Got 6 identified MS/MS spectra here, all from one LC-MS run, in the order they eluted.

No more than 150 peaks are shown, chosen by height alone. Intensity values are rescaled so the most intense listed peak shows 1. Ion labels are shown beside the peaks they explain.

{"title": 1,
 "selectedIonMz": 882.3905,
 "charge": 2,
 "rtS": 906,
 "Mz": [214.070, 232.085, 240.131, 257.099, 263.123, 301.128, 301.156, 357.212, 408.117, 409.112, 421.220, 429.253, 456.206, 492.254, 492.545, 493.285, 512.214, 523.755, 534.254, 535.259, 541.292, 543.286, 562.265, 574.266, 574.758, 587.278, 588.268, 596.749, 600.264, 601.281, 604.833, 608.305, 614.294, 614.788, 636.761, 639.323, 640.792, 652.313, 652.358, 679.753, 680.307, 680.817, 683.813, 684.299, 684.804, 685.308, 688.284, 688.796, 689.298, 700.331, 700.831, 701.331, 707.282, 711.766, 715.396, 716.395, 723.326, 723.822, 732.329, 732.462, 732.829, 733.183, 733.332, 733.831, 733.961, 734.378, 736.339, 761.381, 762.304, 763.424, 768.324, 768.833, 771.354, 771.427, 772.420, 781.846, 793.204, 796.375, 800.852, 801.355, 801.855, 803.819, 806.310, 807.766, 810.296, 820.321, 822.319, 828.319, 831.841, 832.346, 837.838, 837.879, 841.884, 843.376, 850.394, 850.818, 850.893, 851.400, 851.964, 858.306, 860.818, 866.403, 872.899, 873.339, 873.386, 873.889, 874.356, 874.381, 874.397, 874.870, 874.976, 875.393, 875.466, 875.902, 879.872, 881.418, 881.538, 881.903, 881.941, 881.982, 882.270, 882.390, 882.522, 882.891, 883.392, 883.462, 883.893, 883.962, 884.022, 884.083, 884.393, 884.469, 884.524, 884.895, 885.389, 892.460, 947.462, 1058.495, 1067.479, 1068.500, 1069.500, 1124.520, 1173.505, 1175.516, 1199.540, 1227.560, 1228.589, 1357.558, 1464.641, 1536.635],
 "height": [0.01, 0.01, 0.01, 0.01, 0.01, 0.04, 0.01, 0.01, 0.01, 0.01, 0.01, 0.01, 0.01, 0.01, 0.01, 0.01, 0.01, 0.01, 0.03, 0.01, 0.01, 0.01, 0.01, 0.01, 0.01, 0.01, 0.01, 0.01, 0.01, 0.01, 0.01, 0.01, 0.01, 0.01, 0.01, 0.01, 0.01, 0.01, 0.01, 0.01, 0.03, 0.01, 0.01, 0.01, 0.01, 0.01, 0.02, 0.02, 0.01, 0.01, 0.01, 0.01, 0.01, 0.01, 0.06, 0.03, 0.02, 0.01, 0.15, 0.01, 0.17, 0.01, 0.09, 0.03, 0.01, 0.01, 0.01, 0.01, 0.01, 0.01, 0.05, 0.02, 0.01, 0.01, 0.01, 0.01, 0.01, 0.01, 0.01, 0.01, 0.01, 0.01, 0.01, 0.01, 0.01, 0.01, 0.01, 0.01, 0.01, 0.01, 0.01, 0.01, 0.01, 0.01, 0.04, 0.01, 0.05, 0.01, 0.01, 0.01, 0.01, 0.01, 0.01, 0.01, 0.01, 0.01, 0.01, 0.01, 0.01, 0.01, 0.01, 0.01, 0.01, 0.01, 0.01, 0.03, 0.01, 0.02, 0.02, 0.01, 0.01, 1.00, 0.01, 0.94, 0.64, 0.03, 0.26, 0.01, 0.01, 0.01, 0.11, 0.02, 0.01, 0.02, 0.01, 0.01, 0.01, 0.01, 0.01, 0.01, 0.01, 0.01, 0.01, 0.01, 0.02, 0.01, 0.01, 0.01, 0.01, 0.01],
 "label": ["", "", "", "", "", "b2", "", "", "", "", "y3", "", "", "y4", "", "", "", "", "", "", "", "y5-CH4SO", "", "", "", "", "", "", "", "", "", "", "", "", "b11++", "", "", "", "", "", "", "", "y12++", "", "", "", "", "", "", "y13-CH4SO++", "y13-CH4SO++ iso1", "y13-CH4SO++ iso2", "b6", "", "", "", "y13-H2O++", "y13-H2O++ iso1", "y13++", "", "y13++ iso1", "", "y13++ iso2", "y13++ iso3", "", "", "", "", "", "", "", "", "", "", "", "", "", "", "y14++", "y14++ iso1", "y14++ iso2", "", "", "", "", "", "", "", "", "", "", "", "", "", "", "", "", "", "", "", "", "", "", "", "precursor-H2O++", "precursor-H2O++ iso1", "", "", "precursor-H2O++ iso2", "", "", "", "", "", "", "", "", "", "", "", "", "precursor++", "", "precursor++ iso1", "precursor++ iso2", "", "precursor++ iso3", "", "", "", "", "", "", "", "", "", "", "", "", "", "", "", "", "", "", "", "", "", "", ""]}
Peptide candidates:
1. YHPHGDTSVYDAM[Oxidation]VR 0.90
Bonds covered: 6 of 14

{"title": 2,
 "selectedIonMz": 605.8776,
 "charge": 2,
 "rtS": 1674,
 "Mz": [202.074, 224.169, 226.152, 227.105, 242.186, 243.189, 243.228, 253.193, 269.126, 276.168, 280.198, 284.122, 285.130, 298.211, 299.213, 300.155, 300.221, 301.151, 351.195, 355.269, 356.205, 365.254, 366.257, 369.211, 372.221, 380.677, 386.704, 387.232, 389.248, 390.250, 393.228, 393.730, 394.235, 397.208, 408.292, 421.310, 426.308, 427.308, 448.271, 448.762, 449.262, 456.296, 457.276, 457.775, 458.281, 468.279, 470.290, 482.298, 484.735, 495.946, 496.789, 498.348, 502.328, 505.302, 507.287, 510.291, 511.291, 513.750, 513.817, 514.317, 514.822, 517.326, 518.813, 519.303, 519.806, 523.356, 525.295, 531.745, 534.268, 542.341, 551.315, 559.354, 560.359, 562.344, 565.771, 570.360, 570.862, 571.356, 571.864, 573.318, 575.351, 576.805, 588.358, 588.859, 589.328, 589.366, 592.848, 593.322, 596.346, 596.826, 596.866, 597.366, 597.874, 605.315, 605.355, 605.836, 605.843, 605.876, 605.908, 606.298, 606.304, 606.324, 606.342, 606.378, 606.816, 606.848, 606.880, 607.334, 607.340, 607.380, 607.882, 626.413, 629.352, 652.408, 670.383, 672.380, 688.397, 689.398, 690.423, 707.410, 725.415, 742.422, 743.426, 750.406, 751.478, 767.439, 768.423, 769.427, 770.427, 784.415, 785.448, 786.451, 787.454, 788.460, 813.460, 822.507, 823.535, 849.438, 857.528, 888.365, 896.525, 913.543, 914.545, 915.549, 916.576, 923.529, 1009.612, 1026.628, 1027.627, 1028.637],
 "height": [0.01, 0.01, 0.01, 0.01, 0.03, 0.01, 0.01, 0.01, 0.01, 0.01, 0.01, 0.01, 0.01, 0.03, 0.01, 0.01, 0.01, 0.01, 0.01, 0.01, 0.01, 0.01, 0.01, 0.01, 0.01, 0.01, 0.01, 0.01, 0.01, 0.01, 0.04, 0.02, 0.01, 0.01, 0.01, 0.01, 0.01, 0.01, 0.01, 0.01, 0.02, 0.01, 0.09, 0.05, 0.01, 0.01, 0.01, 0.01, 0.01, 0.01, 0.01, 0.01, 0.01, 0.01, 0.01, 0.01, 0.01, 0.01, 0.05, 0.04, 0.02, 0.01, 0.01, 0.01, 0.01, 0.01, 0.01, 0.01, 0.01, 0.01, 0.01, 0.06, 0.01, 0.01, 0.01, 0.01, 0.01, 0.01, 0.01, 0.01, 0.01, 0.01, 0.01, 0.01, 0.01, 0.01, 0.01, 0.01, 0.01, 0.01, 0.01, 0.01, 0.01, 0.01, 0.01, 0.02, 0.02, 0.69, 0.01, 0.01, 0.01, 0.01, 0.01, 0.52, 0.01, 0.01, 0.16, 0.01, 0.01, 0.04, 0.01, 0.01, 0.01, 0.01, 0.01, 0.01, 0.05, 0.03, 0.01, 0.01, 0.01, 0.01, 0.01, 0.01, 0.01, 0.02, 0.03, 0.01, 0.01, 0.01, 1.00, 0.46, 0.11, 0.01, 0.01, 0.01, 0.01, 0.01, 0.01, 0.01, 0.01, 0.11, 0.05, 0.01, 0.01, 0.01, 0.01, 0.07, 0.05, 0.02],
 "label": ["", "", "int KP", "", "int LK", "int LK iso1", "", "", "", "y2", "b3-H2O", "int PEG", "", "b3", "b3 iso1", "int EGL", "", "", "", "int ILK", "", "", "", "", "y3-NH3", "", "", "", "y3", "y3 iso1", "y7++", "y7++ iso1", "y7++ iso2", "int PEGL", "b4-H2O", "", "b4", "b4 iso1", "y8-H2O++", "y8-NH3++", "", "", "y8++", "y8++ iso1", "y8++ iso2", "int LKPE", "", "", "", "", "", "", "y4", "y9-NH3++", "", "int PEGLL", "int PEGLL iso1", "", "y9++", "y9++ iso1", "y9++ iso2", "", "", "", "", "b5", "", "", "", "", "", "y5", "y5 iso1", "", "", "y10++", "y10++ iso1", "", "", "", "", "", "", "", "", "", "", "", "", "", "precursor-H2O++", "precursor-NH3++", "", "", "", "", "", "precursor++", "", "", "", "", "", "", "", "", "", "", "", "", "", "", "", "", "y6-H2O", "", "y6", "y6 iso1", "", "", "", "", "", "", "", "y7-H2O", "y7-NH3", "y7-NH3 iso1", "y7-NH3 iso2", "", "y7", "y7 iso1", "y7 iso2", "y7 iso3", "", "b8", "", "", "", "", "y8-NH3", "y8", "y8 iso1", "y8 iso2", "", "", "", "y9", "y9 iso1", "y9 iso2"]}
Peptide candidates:
1. AILKPEGLLTR 0.99
Bonds covered: 9 of 10

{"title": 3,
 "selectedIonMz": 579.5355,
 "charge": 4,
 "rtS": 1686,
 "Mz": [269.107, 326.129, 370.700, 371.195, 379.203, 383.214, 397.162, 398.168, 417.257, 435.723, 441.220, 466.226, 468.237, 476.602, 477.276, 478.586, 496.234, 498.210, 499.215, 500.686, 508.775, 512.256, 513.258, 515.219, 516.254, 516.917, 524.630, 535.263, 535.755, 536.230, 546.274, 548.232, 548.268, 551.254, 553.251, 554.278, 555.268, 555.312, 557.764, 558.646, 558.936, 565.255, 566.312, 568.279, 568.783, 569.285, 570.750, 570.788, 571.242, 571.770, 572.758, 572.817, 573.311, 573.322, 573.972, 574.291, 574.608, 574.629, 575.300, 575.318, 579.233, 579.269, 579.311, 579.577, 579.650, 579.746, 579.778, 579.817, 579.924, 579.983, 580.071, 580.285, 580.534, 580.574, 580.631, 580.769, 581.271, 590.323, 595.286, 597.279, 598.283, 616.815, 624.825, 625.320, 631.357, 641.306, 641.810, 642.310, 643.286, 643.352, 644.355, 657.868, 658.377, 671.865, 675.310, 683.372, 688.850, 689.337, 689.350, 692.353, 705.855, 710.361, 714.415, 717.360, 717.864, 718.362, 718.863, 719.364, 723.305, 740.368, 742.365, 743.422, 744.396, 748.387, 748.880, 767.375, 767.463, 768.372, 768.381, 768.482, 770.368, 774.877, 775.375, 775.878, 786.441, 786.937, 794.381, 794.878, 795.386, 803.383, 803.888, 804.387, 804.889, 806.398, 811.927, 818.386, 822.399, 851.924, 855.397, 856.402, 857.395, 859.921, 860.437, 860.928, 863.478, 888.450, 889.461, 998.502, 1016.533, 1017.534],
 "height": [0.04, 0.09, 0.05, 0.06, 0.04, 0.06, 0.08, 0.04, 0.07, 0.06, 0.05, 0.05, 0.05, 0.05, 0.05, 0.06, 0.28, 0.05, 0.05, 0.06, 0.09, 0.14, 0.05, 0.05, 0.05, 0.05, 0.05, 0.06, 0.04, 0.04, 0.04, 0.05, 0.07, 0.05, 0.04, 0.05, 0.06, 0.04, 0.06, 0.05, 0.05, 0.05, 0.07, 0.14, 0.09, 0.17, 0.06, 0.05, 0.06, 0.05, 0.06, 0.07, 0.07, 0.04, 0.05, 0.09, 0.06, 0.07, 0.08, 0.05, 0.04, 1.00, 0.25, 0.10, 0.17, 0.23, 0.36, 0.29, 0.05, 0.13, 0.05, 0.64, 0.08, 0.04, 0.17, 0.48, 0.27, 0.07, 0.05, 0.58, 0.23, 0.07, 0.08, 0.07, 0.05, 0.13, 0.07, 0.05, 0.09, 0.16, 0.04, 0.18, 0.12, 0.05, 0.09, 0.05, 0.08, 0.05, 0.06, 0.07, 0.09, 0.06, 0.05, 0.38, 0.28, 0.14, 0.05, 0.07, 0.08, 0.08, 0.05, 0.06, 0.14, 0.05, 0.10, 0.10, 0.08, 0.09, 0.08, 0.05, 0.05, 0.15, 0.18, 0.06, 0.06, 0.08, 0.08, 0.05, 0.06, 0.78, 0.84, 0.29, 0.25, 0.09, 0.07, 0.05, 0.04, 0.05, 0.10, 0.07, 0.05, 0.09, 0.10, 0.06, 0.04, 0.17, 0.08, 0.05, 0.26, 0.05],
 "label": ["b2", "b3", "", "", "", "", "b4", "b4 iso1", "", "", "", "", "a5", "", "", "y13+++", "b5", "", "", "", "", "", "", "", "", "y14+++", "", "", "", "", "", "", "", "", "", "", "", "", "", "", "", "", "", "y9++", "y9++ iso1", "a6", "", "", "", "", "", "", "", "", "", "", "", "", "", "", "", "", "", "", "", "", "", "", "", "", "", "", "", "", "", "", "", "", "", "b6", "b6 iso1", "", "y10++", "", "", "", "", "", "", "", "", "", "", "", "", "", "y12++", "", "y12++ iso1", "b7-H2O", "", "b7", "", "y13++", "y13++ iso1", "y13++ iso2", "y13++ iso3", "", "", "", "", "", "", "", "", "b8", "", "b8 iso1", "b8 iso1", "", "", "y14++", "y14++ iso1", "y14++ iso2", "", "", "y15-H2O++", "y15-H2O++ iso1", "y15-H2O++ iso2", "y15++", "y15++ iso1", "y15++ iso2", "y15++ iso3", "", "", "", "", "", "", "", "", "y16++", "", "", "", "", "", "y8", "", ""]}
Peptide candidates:
1. MHGAVTLGDGGALHDVTNMYKK 0.99
Bonds covered: 12 of 21

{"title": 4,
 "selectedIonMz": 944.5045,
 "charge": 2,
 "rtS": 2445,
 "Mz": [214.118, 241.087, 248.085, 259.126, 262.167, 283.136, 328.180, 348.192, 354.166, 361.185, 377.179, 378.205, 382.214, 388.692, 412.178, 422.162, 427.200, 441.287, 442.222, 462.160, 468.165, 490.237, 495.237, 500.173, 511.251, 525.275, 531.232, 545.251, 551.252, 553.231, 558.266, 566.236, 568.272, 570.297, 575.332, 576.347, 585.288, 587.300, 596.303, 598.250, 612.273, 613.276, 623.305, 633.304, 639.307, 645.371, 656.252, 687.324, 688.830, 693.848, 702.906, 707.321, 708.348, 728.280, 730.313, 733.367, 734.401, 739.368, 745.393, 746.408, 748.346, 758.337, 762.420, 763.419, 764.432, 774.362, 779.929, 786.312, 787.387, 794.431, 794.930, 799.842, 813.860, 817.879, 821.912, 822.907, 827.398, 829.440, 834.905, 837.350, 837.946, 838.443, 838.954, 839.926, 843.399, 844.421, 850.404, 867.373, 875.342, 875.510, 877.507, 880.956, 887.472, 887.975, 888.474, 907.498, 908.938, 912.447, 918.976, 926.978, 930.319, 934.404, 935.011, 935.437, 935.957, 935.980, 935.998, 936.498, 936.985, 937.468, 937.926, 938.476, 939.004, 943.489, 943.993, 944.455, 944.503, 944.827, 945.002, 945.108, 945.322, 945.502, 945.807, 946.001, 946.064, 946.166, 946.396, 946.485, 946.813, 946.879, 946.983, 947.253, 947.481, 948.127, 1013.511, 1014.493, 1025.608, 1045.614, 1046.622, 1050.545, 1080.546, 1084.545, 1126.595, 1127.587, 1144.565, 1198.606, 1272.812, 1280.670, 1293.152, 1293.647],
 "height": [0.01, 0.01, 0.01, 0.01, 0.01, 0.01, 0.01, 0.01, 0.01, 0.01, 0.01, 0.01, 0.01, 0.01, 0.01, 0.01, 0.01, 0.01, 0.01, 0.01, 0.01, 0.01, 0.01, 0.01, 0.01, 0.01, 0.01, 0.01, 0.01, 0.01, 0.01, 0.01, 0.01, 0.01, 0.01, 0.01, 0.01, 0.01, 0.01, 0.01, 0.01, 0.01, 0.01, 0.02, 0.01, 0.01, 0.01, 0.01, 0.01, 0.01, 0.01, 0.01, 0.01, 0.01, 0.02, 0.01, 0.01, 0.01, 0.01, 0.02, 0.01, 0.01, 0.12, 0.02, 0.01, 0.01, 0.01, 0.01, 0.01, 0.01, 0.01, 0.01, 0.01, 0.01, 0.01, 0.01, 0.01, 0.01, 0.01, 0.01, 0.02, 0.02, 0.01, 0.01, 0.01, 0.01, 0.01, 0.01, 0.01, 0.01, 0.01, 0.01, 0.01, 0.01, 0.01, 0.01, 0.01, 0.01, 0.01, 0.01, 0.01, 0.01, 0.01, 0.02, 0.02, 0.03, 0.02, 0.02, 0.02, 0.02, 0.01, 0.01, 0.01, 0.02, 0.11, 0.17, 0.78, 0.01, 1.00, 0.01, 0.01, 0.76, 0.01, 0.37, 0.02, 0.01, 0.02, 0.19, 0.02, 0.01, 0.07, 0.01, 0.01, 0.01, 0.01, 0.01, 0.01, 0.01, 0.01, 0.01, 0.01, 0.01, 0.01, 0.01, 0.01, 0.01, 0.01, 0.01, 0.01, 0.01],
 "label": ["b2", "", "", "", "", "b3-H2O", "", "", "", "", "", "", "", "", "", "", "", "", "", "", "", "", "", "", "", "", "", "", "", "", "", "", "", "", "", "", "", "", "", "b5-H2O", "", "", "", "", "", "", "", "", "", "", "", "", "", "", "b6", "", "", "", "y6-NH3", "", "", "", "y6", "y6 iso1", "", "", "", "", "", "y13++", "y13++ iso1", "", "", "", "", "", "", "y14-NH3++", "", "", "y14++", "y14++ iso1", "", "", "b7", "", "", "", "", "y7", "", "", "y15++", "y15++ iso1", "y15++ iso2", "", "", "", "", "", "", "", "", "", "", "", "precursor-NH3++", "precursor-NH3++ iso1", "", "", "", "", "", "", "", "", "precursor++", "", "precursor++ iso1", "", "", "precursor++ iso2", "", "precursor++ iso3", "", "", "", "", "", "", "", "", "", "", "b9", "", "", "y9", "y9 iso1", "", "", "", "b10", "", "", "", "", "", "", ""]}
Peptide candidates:
1. NVSWENLGLIPNTFRK 0.90
Bonds covered: 7 of 15

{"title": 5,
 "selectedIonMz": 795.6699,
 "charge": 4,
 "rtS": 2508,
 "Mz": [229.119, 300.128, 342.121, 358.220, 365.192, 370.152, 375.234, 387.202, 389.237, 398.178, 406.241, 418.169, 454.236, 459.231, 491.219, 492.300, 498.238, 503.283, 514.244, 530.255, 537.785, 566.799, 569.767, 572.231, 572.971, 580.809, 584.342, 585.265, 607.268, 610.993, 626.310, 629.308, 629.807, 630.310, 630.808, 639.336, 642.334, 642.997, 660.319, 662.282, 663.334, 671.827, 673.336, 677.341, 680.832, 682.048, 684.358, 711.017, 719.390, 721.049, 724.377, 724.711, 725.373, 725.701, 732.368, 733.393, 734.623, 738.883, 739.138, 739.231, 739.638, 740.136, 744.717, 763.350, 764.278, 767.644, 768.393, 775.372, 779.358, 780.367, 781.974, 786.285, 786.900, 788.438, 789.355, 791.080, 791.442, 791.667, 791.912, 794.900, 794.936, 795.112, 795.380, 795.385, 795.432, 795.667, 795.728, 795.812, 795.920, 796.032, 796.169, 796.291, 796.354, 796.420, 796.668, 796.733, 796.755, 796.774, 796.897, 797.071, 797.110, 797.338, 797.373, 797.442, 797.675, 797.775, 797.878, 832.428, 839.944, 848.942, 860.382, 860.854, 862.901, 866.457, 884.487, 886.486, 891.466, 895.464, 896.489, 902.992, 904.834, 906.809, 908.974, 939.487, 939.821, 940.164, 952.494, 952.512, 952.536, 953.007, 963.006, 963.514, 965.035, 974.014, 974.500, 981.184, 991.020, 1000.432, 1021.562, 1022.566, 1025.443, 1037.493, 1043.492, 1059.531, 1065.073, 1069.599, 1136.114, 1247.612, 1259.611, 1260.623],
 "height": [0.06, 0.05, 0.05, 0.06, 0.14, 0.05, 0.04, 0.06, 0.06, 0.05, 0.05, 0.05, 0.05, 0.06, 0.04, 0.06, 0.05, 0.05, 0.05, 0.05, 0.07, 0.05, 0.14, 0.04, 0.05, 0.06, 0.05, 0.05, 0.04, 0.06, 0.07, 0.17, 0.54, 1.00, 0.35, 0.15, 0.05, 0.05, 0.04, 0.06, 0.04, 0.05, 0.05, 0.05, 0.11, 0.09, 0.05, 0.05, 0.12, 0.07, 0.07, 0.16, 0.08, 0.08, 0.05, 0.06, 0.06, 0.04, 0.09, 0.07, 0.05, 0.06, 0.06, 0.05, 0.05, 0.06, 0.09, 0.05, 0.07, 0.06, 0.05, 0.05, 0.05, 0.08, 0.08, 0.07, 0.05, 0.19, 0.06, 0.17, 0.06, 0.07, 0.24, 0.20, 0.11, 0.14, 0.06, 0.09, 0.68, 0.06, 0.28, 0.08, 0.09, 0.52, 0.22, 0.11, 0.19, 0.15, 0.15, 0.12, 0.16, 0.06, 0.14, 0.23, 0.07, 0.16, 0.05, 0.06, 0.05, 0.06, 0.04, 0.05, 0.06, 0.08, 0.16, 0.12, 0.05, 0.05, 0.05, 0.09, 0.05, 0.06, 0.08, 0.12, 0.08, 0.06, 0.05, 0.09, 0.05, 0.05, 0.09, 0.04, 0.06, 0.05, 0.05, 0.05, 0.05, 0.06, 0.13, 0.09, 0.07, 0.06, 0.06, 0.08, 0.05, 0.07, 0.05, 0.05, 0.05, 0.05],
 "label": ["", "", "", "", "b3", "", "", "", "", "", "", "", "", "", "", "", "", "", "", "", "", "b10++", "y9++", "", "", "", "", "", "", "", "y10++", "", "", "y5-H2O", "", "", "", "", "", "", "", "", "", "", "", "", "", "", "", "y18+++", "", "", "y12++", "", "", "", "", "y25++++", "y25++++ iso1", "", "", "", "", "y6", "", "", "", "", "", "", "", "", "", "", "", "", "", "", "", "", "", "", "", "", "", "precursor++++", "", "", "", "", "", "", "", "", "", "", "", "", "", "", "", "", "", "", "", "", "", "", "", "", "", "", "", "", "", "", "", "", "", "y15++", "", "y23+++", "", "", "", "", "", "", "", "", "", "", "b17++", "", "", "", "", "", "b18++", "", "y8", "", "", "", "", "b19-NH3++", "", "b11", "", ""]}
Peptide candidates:
1. INHPSEVLELDQKLNVVILDFDDEKTR 0.90
Bonds covered: 12 of 26

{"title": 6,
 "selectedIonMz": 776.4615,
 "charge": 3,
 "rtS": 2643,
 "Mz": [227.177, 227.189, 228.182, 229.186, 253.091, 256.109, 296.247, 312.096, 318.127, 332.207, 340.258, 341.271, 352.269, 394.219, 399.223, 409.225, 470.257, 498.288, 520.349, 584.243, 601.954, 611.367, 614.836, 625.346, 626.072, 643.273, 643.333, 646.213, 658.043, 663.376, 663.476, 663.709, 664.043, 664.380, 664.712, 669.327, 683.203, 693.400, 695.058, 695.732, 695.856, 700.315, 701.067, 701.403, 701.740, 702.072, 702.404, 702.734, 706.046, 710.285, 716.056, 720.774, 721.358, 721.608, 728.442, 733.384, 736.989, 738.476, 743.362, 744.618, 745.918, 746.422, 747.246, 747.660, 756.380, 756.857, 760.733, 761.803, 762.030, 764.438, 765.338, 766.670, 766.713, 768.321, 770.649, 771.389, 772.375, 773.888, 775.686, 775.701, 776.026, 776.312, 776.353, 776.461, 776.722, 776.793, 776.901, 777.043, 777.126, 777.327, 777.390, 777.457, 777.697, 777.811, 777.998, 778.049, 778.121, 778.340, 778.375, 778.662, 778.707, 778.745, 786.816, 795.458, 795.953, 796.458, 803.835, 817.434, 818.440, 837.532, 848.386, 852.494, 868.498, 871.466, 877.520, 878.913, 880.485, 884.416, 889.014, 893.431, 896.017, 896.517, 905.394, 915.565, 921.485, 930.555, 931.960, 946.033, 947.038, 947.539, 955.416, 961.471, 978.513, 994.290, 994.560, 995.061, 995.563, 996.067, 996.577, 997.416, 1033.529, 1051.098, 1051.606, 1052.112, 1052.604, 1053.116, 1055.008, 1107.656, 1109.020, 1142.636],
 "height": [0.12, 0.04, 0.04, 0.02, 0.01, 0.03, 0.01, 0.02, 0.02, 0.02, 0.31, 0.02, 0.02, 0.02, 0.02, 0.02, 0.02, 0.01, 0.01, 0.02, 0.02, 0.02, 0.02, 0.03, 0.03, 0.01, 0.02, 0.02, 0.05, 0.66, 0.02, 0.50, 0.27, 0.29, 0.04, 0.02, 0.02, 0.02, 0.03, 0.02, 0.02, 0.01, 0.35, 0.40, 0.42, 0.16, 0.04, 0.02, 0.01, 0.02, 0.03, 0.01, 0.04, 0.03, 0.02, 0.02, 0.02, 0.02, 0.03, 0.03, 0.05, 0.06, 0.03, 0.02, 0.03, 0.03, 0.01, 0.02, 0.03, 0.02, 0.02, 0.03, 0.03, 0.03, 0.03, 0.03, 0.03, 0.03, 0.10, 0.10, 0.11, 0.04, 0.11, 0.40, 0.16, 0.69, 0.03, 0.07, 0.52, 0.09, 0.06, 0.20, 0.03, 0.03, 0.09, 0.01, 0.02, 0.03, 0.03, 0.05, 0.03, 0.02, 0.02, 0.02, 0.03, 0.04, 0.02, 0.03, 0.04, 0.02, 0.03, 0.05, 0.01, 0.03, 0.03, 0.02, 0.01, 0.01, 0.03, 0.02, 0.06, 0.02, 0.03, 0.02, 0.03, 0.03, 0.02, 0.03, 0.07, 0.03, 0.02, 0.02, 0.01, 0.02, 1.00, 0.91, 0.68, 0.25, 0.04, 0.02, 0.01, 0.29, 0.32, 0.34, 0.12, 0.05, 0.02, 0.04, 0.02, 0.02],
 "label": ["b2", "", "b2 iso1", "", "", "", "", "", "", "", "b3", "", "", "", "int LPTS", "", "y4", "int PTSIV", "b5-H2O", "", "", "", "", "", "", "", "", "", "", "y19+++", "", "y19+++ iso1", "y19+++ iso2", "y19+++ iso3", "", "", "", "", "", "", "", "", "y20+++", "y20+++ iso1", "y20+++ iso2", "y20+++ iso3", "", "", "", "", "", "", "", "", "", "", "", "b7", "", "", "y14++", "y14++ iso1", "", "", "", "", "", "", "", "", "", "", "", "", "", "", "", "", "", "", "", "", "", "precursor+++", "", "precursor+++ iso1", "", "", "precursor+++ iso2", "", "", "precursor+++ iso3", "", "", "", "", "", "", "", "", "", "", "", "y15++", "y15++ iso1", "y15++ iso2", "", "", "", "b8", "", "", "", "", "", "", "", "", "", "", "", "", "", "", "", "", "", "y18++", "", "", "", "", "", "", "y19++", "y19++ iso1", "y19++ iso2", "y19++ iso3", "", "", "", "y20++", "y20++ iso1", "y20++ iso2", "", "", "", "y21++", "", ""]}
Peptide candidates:
1. LLLPTSIVGSLPKPAWLAPPEK 0.90
Bonds covered: 7 of 21

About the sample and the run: Sample from Flavobacterium sp. F52. The sample: material: whole cells; medium: minimal A medium with glucose. The proteins were cleaved with trypsin. These spectra were measured on Orbitrap Fusion.